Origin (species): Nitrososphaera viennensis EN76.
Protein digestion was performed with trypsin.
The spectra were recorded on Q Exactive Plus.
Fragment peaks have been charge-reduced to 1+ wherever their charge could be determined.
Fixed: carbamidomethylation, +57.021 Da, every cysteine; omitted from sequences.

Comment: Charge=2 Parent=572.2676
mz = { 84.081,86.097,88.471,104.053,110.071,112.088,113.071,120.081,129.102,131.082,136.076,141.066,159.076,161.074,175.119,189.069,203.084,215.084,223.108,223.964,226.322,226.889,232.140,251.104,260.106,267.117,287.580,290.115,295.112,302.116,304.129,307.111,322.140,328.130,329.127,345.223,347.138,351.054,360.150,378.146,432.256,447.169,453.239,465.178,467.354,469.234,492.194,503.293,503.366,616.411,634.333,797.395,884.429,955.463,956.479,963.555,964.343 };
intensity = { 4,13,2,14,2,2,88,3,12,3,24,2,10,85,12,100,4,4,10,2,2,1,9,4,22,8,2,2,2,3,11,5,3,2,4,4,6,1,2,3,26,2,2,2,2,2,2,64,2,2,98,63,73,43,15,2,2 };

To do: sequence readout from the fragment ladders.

The precursor m/z of 572.2676 at charge 2+ translates to a neutral mass of 1142.521 Da.

y-ion series, C-terminus onward, starting at 19.018 (water plus a proton):
y1 175.119: +156.101 = R
y2 232.140: +57.021 = G
y3 345.223: +113.083 = L/I
y4 432.256: +87.033 = S
y5 503.293: +71.037 = A
y6 634.333: +131.040 = M
y7 797.395: +163.062 = Y
y8 884.429: +87.034 = S
y9 955.463: +71.034 = A
Interval from the last y ion to the full peptide (MH+): 188.06 = a gap (could be G + M, or S + T, in either order)

Series: b; read from: N-terminus; start: a proton (1.007):
b2 189.069: +188.062 = a gap (could be G + M, or S + T, in either order)
b3 260.106: +71.037 = A
b4 347.138: +87.032 = S

What the steps support is {188.062}ASYMASLGR; they leave the rest open. Leu and Ile weigh the same, so both are written L.

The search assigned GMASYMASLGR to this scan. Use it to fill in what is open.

The gap of 188.062 is GM, calculated 188.062.
Peptide mass: 1142.521 Da (calculated).

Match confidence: almost certain, 99%
Peak annotations: 86.097 L/I immonium | 104.053 M immonium | 112.088 R-NH3 immonium | 131.082 internal AS-CO | 136.076 Y immonium | 141.066 internal AS-H2O | 159.076 internal AS | 161.074 a2 | 175.119 y1 | 189.069 b2 | 203.084 internal MA | 223.108 internal SY-CO | 232.140 y2 | 251.104 internal SY | 260.106 b3 | 267.117 internal YM-CO | 290.115 internal MAS | 295.112 internal YM | 304.129 internal ASY-H2O | 322.140 internal ASY | 329.127 b4-H2O | 345.223 y3 | 347.138 b4 | 432.256 y4 | 469.234 y9-H2O^2 | 492.194 b5-H2O | 503.293 y5 | 634.333 y6 | 797.395 y7 | 884.429 y8 | 955.463 y9